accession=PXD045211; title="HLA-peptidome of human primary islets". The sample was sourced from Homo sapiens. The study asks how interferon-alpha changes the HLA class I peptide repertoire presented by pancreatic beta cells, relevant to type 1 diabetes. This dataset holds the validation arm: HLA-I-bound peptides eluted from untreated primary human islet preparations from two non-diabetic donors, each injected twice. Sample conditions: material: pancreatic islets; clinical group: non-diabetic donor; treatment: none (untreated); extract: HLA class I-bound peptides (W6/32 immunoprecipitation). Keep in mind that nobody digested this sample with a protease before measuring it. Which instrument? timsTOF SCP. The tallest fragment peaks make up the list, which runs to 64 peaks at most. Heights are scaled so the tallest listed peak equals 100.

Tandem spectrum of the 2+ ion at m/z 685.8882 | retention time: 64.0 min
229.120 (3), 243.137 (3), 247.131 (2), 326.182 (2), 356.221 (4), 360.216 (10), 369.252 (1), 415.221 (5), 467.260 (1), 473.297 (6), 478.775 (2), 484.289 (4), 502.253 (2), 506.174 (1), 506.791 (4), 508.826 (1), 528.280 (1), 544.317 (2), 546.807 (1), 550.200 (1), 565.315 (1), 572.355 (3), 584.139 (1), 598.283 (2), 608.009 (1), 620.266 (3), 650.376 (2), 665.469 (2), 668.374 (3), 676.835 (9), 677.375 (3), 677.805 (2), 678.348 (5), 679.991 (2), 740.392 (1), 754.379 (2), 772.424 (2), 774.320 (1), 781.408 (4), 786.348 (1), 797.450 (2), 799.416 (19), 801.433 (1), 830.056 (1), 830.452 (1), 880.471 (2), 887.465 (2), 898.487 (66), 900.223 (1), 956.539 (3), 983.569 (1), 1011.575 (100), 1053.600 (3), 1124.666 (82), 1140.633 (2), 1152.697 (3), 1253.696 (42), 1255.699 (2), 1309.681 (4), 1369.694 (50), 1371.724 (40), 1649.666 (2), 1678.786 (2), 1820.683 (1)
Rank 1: RVLDPSMVILEV
Confidence in the match: 99%
Also possible: nothing close
PTMs: none | Monoisotopic mass: 1369.7639 Da | Precursor mass error: -1.5 ppm | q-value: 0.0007 | Residues whose order the peaks leave open: R1-L3, P5-S6
Marked peaks: 247.131 (y2); 360.216 (y3); 473.297 (y4); 572.355 (y5); 887.465 (y8); 369.252 (b3); 484.289 (b4); 668.374 (b6); 799.416 (b7); 898.487 (b8); 1011.575 (b9); 1124.666 (b10); 1253.696 (b11); 229.120 (y2-H2O); 772.424 (y7-H2O); 467.260 (b4-NH3); 650.376 (b6-H2O); 326.182 (b6-NH3++); 781.408 (b7-H2O); 880.471 (b8-H2O); 983.569 (a9); 677.375 (p-NH3++); 243.137 (internal LE); 356.221 (internal ILE); 528.280 (internal PSMVI)